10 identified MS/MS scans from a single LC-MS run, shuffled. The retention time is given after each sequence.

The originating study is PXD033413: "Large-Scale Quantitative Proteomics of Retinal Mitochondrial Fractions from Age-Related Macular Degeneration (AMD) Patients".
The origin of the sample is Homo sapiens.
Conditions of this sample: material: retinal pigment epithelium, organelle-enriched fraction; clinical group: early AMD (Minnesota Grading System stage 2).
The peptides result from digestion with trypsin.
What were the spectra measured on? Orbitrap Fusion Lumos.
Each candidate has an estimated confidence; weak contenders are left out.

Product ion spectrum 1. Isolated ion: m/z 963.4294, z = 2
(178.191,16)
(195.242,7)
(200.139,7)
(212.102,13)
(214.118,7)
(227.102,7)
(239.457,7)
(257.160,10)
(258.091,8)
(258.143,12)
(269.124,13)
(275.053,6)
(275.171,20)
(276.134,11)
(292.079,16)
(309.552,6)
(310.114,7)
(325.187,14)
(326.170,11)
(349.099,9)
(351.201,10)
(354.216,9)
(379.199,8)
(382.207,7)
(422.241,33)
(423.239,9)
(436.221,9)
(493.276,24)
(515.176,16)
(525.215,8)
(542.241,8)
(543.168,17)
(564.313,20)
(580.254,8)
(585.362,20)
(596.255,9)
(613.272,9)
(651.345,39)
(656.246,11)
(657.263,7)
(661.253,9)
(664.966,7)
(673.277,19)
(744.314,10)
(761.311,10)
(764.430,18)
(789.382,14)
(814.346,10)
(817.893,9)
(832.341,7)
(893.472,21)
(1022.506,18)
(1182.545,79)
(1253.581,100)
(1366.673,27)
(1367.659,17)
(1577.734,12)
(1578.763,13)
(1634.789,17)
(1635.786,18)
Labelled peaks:
* 1253.58 = y11
* 1182.55 = y10
* 651.35 = y6
* 422.24 = y3
* 1366.67 = y12
* 493.28 = y4
* 893.47 = y8
* 564.31 = y5
* 275.17 = y2
* 673.28 = b6
* 1635.79 = y15 isotope
* 1022.51 = y9
* 764.43 = y7
* 543.17 = b5-NH3
* 1634.79 = y15
* 292.08 = b2
* 325.19 = int(PNL)
* 789.38 = y14++
* 212.10 = int(PN)
* 269.12 = int(GPN)
* 258.14 = y2-NH3
* 656.25 = b6-NH3
* 276.13 = int(FQ)
* 744.31 = b7
* 257.16 = y2-H2O
* 817.89 = y15++
* 349.10 = b3
* 382.21 = int(GPNL)
Candidates:
1) MC[Carbamidomethyl]GPNLAC[Carbamidomethyl]EELSAAFQK 0.99
Recorded at 100.2 min

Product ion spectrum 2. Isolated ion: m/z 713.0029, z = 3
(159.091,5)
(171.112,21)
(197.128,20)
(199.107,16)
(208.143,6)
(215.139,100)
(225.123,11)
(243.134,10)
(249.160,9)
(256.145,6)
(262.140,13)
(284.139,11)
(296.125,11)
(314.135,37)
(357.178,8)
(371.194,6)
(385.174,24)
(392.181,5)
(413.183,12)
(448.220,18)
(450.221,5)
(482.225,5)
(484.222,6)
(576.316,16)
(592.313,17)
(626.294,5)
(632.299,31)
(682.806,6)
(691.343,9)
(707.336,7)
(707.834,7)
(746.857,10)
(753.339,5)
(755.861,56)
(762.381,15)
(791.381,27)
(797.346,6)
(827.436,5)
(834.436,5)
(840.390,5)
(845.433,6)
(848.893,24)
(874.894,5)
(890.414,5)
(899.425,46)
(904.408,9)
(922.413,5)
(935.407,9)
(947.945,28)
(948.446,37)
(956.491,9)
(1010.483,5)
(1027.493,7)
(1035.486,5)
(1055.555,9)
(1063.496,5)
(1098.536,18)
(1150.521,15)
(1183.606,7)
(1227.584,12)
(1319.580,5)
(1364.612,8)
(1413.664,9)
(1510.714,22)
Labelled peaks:
* 215.14 = a2
* 755.86 = y12++
* 314.14 = int(PTD)
* 948.45 = y16++ isotope
* 632.30 = y16+++
* 947.95 = y16++
* 791.38 = y13++
* 848.89 = y14++
* 385.17 = int(PTDA)
* 1510.71 = y12
* 171.11 = int(PT-CO)
* 1098.54 = y9
* 448.22 = y3
* 199.11 = int(PT)
* 576.32 = y4
* 762.38 = y6
* 262.14 = y2
* 1227.58 = y10
* 413.18 = int(PWE)
* 225.12 = b2-H2O
* 296.13 = int(PTD-H2O)
* 284.14 = int(PW)
* 243.13 = b2
* 746.86 = y12-H2O++
* 691.34 = y5
* 1413.66 = y11
* 707.83 = y11++ isotope
* 707.34 = y11++
* 1027.49 = y8
* 484.22 = int(APWE)
* 256.15 = int(PW-CO)
* 159.09 = imm(W)
* 840.39 = y14-NH3++
* 890.41 = y15-H2O++
* 1010.48 = y8-NH3
* 450.22 = y7++
* 482.23 = int(PTDAP)
Candidates:
1) EIPTDAPWEAQHADKWDK 0.99
Recorded at 56.2 min

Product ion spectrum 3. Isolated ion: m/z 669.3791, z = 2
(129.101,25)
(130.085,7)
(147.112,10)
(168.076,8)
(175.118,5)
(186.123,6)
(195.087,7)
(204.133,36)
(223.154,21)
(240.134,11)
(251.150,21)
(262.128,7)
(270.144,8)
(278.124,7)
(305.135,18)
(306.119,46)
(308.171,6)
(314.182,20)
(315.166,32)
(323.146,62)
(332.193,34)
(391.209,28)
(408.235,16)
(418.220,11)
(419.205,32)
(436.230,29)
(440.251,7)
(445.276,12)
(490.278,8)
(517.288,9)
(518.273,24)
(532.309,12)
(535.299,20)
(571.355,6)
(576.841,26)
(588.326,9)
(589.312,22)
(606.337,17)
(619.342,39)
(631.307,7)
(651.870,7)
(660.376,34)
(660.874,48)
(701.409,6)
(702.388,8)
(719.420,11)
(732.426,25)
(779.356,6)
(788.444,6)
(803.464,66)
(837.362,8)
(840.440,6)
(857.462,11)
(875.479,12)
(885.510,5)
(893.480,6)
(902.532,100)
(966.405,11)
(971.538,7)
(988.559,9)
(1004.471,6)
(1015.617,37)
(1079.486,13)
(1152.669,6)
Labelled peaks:
* 902.53 = y9
* 803.46 = y8
* 323.15 = b3
* 660.87 = precursor-NH3++
* 306.12 = b3-NH3
* 619.34 = y6
* 1015.62 = y10
* 204.13 = y2
* 332.19 = y3
* 660.38 = precursor-H2O++
* 315.17 = y3-NH3
* 419.21 = b4-NH3
* 436.23 = b4
* 576.84 = y11++
* 732.43 = y7
* 129.10 = y1-H2O
* 518.27 = b5-NH3
* 589.31 = b6-NH3
* 251.15 = int(HI)
* 223.15 = int(HI-CO)
* 535.30 = b5
* 314.18 = y3-H2O
* 305.14 = b3-H2O
* 606.34 = b6
* 408.24 = a4
* 875.48 = b9-H2O
* 532.31 = y5
* 445.28 = y4
* 719.42 = b7
* 418.22 = b4-H2O
* 147.11 = y1
* 988.56 = b10-H2O
* 517.29 = b5-H2O
* 588.33 = b6-H2O
* 168.08 = b2-H2O
* 702.39 = b7-NH3
* 195.09 = int(GH)
* 130.09 = y1-NH3
* 186.12 = y2-H2O
* 701.41 = b7-H2O
* 308.17 = int(GHI)
* 1152.67 = y11
* 893.48 = b9
* 788.44 = b8-H2O
* 885.51 = y9-NH3
Candidates:
1) QGHIVAISSIQGK 0.99
Recorded at 37.1 min

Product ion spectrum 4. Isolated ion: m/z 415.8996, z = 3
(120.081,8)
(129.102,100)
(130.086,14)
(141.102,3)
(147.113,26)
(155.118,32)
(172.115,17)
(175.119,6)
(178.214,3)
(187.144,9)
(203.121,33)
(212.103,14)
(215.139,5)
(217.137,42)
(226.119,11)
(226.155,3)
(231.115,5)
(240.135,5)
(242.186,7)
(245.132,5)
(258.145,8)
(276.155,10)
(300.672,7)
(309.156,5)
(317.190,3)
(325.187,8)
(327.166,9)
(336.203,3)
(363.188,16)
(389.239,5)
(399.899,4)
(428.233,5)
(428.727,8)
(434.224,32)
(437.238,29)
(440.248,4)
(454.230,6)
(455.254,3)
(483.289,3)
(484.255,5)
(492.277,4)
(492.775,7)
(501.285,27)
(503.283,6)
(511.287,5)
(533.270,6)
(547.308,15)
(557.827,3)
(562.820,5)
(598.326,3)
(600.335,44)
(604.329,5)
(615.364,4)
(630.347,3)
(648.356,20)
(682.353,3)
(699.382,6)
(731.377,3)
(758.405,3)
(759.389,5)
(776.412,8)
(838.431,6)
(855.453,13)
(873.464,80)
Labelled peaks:
* 129.10 = y1-H2O
* 873.46 = y8
* 217.14 = a2
* 434.22 = y4
* 437.24 = y8++
* 501.29 = y9++
* 147.11 = y1
* 648.36 = y6
* 363.19 = y3
* 547.31 = y5
* 130.09 = y1-NH3
* 855.45 = y8-H2O
* 226.12 = int(PQ)
* 276.16 = y2
* 327.17 = int(PQT)
* 187.14 = int(TL-CO)
* 258.15 = y2-H2O
* 428.73 = y8-NH3++
* 776.41 = y7
* 242.19 = int(IK)
* 492.78 = y9-NH3++
* 699.38 = b6
* 759.39 = y7-NH3
* 428.23 = y8-H2O++
* 511.29 = int(PQTLA)
* 245.13 = b2
* 309.16 = int(PQT-H2O)
* 215.14 = int(TL)
* 492.28 = y9-H2O++
* 440.25 = int(PQTL)
* 630.35 = y6-H2O
* 226.16 = int(KP)
* 557.83 = y10++
* 682.35 = b6-NH3
* 758.41 = y7-H2O
Candidates:
1) MIKPQTLASEK 0.99
Likely co-fragmented peptide: VMPNIEK [z=2] - b2 231.12, y3 389.24, y4 503.28, y5 600.34, y6 731.38
Recorded at 31.1 min

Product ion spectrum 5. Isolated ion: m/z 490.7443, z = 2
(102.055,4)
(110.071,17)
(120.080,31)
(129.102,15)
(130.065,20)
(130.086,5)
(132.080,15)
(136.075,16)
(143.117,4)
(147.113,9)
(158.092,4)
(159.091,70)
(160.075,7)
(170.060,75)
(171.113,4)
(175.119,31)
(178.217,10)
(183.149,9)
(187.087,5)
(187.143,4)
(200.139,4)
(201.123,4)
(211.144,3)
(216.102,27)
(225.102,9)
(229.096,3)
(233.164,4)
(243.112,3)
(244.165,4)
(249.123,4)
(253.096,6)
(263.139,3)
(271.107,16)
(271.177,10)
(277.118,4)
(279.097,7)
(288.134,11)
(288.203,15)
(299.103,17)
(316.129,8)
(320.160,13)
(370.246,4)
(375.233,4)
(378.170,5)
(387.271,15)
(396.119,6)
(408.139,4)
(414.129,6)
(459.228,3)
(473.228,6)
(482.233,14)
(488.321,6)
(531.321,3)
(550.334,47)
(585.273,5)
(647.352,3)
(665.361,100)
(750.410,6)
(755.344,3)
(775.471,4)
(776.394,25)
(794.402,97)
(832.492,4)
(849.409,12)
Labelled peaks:
* 665.36 = y5
* 794.40 = y6
* 159.09 = imm(W)
* 550.33 = y4
* 175.12 = y1
* 776.39 = y6-H2O
* 136.08 = imm(Y)
* 387.27 = y3
* 288.20 = y2
* 482.23 = precursor-NH3++
* 288.13 = a2
* 271.18 = y2-NH3
* 316.13 = b2
* 279.10 = int(DY)
* 102.06 = imm(E)
* 158.09 = y1-NH3
* 408.14 = int(EDY)
* 370.25 = y3-NH3
* 263.14 = int(YV)
* 647.35 = y5-H2O
Candidates:
1) WEDYVLR 0.99
Recorded at 62.0 min

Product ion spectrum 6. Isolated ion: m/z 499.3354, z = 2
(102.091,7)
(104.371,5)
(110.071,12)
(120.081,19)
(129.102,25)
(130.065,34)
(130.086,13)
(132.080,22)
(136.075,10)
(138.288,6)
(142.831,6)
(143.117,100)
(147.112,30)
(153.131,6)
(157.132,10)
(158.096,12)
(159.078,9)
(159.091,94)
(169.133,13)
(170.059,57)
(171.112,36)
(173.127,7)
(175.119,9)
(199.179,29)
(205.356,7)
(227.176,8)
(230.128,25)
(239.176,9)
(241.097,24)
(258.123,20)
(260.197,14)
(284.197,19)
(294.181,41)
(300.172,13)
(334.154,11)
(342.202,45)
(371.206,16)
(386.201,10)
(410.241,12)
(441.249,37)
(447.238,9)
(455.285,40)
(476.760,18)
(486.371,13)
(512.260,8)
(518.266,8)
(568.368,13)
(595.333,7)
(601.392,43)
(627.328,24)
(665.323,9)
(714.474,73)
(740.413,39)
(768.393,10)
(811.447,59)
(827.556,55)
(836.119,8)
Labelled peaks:
* 143.12 = a2
* 714.47 = y6
* 827.56 = y7
* 342.20 = int(LID)
* 601.39 = y5
* 455.29 = int(LLID)
* 171.11 = b2
* 147.11 = y1
* 129.10 = y1-H2O
* 284.20 = b3
* 260.20 = y2
* 486.37 = y4
* 130.09 = y1-NH3
Candidates:
1) GLLIDLLIK 0.99
Likely co-fragmented peptide: WALWFFK [z=2] - b2 258.12, y2 294.18, b3 371.21, y3 441.25, y4 627.33, y5 740.41, y6 811.45
Recorded at 140.5 min

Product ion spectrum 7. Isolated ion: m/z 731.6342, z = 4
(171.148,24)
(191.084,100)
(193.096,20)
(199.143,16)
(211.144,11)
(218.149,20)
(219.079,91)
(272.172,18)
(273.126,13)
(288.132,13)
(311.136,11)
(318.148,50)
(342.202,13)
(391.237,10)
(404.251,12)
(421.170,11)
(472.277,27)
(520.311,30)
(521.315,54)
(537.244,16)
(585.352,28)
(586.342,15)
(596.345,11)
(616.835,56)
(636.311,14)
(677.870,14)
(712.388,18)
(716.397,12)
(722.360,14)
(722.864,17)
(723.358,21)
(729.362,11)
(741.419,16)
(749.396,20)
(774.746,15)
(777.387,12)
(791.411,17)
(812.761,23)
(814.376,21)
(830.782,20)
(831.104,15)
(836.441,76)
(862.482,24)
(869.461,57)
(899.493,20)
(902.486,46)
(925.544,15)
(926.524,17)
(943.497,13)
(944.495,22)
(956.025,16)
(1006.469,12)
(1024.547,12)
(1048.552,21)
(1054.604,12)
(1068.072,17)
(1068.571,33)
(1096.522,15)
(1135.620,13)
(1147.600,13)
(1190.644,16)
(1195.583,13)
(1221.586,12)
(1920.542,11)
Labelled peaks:
* 191.08 = a2
* 219.08 = b2
* 836.44 = y23+++
* 869.46 = y24+++
* 318.15 = b3
* 902.49 = y25+++
* 1068.57 = y19++ isotope
* 171.15 = int(VV-CO)
* 812.76 = y22+++
* 899.49 = y16++
* 218.15 = y2
* 712.39 = y19+++
* 1068.07 = y19++
* 199.14 = int(VV)
* 956.03 = y17++
* 1190.64 = y11
* 741.42 = y7
* 925.54 = y9
* 1195.58 = b22-NH3++
* 404.25 = y4
* 716.40 = y13++
* 1024.55 = y18++
Candidates:
1) SMVVADSVSHITQHLQHQALHSISVAK 0.99
Recorded at 84.5 min

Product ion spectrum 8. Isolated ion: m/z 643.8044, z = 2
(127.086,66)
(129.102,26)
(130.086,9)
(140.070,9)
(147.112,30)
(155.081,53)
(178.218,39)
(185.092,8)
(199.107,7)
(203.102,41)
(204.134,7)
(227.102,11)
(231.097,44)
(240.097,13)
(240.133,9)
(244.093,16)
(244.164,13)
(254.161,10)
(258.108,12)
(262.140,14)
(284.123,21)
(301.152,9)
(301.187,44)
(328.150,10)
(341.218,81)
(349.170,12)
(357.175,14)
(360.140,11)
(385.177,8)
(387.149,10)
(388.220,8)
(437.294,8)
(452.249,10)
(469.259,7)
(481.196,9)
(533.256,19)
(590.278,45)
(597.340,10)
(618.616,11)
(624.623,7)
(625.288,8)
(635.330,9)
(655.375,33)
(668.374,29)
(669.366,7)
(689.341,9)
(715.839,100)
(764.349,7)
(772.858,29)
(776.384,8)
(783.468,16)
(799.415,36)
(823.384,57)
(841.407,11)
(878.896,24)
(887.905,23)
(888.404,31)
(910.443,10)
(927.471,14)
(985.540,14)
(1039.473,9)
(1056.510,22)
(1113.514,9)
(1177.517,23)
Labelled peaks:
* 341.22 = y3
* 231.10 = b2
* 203.10 = a2
* 799.42 = y7
* 147.11 = y1
* 668.37 = y6
* 129.10 = y1-H2O
* 1056.51 = y9
* 927.47 = y8
* 244.16 = y2
* 360.14 = b3
* 597.34 = y5
* 910.44 = y8-NH3
* 452.25 = y4-NH3
* 387.15 = int(EEQ)
* 130.09 = y1-NH3
* 1039.47 = y9-NH3
Candidates:
1) TEEQMAQQPPK 0.99
Recorded at 23.5 min

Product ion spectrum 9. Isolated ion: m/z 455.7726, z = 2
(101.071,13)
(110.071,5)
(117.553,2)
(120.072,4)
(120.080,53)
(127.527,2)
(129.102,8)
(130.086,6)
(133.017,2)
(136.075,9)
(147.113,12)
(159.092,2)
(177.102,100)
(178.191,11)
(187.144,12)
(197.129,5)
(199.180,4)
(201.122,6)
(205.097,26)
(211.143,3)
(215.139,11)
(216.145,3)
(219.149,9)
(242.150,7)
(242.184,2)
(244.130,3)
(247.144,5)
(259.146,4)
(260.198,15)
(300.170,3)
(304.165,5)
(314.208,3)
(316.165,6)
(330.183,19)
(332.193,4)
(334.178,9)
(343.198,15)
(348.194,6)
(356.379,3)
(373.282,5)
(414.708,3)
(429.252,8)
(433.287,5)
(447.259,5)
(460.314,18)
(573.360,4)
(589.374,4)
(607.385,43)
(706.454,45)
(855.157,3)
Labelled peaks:
* 177.10 = a2
* 120.08 = imm(F)
* 706.45 = y6
* 607.39 = y5
* 205.10 = b2
* 330.18 = int(FSL-H2O)
* 460.31 = y4
* 260.20 = y2
* 147.11 = y1
* 334.18 = int(VFS)
* 219.15 = int(FV-CO)
* 129.10 = y1-H2O
* 348.19 = int(FSL)
* 130.09 = y1-NH3
* 316.17 = int(VFS-H2O)
* 201.12 = int(SL)
* 373.28 = y3
* 247.14 = int(FV)
* 447.26 = precursor-NH3++
* 304.17 = b3
* 589.37 = y5-H2O
* 314.21 = int(SLI)
Candidates:
1) GFVFSLIK 0.99
Recorded at 110.6 min

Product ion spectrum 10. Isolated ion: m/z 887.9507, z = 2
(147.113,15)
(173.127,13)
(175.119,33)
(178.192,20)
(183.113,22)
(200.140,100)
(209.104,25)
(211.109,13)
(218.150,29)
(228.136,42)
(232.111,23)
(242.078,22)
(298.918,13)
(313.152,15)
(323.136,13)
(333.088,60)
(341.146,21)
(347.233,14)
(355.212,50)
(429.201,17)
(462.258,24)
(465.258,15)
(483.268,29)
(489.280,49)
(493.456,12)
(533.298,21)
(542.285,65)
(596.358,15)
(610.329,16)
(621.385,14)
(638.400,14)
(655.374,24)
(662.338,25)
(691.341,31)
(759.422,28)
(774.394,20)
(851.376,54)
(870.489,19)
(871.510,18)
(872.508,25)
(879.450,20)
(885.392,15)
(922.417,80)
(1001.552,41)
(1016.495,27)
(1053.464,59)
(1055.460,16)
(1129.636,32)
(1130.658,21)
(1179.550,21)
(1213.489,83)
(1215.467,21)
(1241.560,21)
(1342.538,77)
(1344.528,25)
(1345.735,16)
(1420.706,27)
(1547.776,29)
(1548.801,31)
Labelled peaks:
* 200.14 = a2
* 355.21 = y3
* 228.14 = b2
* 1001.55 = y8
* 1129.64 = y9
* 483.27 = y4
* 218.15 = y2
* 1547.78 = y13
* 759.42 = y6
* 1016.50 = b9
* 1420.71 = b12
* 872.51 = y7
* 1179.55 = b10
* 774.39 = y13++
* 879.45 = precursor-NH3++
* 1345.74 = y11
* 465.26 = y4-H2O
* 885.39 = b8-H2O
* 596.36 = y5
* 147.11 = y1
* 211.11 = b2-NH3
Candidates:
1) NLSDSEKELYIQHAK 0.99
Likely co-fragmented peptide: GDC[Carbamidomethyl]VEC[Carbamidomethyl]MAC[Carbamidomethyl]SDNTVR [z=2] - y1 175.12, b3 333.09, y4 489.28, y6 691.34, y7 851.38, y8 922.42, y10 1213.49
Recorded at 36.0 min